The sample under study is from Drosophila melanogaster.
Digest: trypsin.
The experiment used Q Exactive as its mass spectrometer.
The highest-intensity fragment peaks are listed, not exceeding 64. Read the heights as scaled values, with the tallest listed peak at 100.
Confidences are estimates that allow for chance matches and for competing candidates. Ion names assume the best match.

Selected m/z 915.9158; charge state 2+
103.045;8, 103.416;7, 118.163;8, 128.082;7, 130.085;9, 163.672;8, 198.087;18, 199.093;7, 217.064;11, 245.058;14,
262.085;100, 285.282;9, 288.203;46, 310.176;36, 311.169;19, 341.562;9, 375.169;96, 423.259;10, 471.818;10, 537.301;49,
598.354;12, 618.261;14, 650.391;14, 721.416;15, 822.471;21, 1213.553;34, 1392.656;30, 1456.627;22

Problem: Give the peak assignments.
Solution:
310.18 → y2
423.26 → y3
537.30 → y4
650.39 → y5
721.42 → y6
822.47 → y7
262.09 → b2
375.17 → b3
618.26 → b5
130.09 → y1-NH3
1392.66 → y12-CH4SO
198.09 → b2-CH4SO
245.06 → b2-NH3
311.17 → b3-CH4SO

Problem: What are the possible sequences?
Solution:
#1 M[+15.9949]NINEM[+15.9949]EDTALNLYK - very strong